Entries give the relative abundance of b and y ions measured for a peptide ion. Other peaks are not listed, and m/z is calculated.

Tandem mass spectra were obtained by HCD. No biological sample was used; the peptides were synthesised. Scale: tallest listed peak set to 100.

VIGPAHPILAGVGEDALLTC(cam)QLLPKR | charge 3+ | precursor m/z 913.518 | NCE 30
175.119 = 23 y_1
213.160 = 9 b_2
270.181 = 3 b_3
303.214 = 1 y_2
400.267 = 97 y_3
457.766 = 6 y_7++
508.289 = 12 y_8++
513.351 = 30 y_4
513.808 = 4 b_11++
563.343 = 7 b_12++
564.832 = 10 y_9++
575.330 = 29 b_6
591.853 = 5 b_13++
621.374 = 7 y_10++
626.435 = 18 y_5
656.375 = 4 b_14++
656.892 = 8 y_11++
713.888 = 30 b_15++
749.407 = 26 b_16++
754.493 = 15 y_6
785.467 = 9 b_8
805.949 = 9 b_17++
807.438 = 8 y_14++
885.483 = 7 y_16++
898.551 = 11 b_9
913.015 = 6 b_19++
914.524 = 100 y_7
921.001 = 2 y_17++
969.588 = 12 b_10
977.543 = 3 y_18++
1015.572 = 89 y_8
1026.609 = 22 b_11
1082.612 = 23 y_20++
1113.601 = 5 b_22++
1125.678 = 20 b_12
1128.656 = 59 y_9
1151.141 = 2 y_21++
1182.699 = 6 b_13
1241.740 = 16 y_10
1263.697 = 6 y_24++
1311.742 = 5 b_14
1312.777 = 10 y_11
1426.769 = 6 b_15
1427.804 = 12 y_12
1497.806 = 11 b_16
1610.890 = 6 b_17
1613.868 = 5 y_14

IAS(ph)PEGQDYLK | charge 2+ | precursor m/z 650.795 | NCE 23
147.113 = 17 y_1
185.128 = 33 b_2
260.197 = 8 y_2
352.127 = 78 b_3
423.260 = 13 y_3
475.235 = 30 y_8++
538.287 = 11 y_4
558.734 = 33 y_9++
578.222 = 10 b_5
594.253 = 21 y_10++
666.346 = 5 y_5
723.367 = 38 y_6
852.410 = 11 y_7
878.329 = 6 b_8
949.463 = 100 y_8
1116.461 = 47 y_9
1154.477 = 5 b_10
1187.498 = 15 y_10

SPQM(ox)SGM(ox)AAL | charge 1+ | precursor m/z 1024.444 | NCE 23
460.186 = 19 b_4
547.218 = 16 b_5
565.265 = 5 y_6
604.240 = 10 b_6
712.300 = 14 y_7
751.275 = 28 b_7
822.312 = 54 b_8
840.359 = 29 y_8
893.349 = 100 b_9
937.412 = 8 y_9

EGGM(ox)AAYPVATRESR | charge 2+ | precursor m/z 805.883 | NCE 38
175.119 = 35 y_1
187.071 = 6 b_2
244.093 = 26 b_3
262.151 = 100 y_2
391.128 = 5 b_4
391.194 = 13 y_3
409.728 = 4 y_7++
458.254 = 36 y_8++
462.165 = 6 b_5
533.202 = 4 b_6
539.786 = 19 y_9++
547.295 = 5 y_4
575.304 = 19 y_10++
610.823 = 30 y_11++
648.342 = 3 y_5
719.379 = 6 y_6
818.448 = 4 y_7
915.501 = 61 y_8
1078.564 = 14 y_9
1149.601 = 9 y_10

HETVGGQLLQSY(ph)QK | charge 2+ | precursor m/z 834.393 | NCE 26
147.113 = 5 y_1
267.109 = 100 b_2
275.171 = 10 y_2
368.156 = 30 b_3
467.225 = 20 b_4
518.201 = 10 y_3
524.246 = 14 b_5
605.233 = 41 y_4
650.818 = 4 y_11++
709.326 = 13 b_7
733.292 = 6 y_5
765.864 = 14 y_13++
822.410 = 20 b_8
846.376 = 23 y_6
935.495 = 36 b_9
959.460 = 20 y_7
1063.553 = 31 b_10
1144.540 = 19 y_9
1150.585 = 4 b_11
1201.561 = 51 y_10
1300.630 = 24 y_11
1393.615 = 5 b_12
1401.677 = 64 y_12
1521.673 = 4 b_13
1530.720 = 6 y_13

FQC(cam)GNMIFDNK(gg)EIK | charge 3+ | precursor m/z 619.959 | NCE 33
147.113 = 21 y_1
260.197 = 11 y_2
276.134 = 19 b_2
389.239 = 5 y_3
436.165 = 6 b_3
504.261 = 5 y_7++
607.229 = 28 b_5
631.377 = 10 y_4
738.270 = 35 b_6
745.420 = 26 y_5
860.447 = 41 y_6
1007.516 = 100 y_7
1120.600 = 18 y_8
1251.640 = 5 y_9

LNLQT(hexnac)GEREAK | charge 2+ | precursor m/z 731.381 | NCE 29
147.113 = 31 y_1
218.150 = 71 y_2
228.134 = 100 b_2
341.218 = 41 b_3
469.277 = 6 b_4
503.294 = 43 y_4
561.275 = 4 y_8++
617.817 = 37 y_9++
632.336 = 4 y_5
674.839 = 11 y_10++
689.358 = 44 y_6
993.485 = 28 y_7
1121.543 = 19 y_8
1234.627 = 13 y_9
1244.612 = 28 b_9
1315.649 = 12 b_10

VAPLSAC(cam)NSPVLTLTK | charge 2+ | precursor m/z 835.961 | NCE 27
147.113 = 2 y_1
171.113 = 2 b_2
248.160 = 5 y_2
268.166 = 4 b_3
361.245 = 3 y_3
381.250 = 2 b_4
462.292 = 5 y_4
468.282 = 1 b_5
566.805 = 1 y_10++
575.376 = 4 y_5
602.324 = 2 y_11++
702.382 = 1 y_13++
750.908 = 100 y_14++
771.497 = 6 y_7
786.427 = 7 y_15++
858.529 = 5 y_8
900.424 = 1 b_9
972.572 = 7 y_9
1132.603 = 12 y_10
1203.640 = 10 y_11
1290.672 = 20 y_12
1403.756 = 2 y_13
1500.809 = 2 y_14

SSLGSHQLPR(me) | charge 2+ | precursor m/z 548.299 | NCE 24
175.071 = 6 b_2
189.135 = 14 y_1
286.187 = 49 y_2
332.698 = 27 y_5++
345.177 = 5 b_4
376.214 = 28 y_6++
399.271 = 32 y_3
404.725 = 70 y_7++
432.209 = 4 b_5
461.267 = 100 y_8++
504.783 = 33 y_9++
527.330 = 39 y_4
569.268 = 18 b_6
664.389 = 43 y_5
697.326 = 23 b_7
751.421 = 23 y_6
808.442 = 63 y_7
810.410 = 36 b_8
921.526 = 6 y_8

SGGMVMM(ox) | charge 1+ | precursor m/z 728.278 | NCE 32
166.053 = 60 y_1
202.082 = 31 b_3
297.094 = 100 y_2
333.123 = 54 b_4
396.162 = 10 y_3
432.191 = 29 b_5
563.232 = 3 b_6

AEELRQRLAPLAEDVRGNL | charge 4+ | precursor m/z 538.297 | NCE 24
132.102 = 13 y_1
201.087 = 5 b_2
337.185 = 3 y_6++
356.537 = 10 b_9+++
388.888 = 5 b_10+++
401.706 = 4 y_7++
437.225 = 3 y_8++
450.261 = 3 b_12+++
459.267 = 9 y_4
534.301 = 45 b_9++
558.336 = 13 y_5
582.828 = 3 b_10++
616.674 = 8 b_16+++
635.682 = 3 b_17+++
639.370 = 100 b_11++
650.701 = 1 y_17+++
673.363 = 36 y_6
673.696 = 62 b_18+++
674.888 = 86 b_12++
739.410 = 10 b_13++
796.923 = 13 b_14++
802.405 = 17 y_7
873.442 = 5 y_8

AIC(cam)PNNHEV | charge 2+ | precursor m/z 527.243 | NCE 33
185.128 = 19 b_2
345.159 = 15 b_3
384.188 = 14 y_3
435.182 = 14 y_7++
498.231 = 11 y_4
612.274 = 17 y_5
709.326 = 100 y_6
869.357 = 54 y_7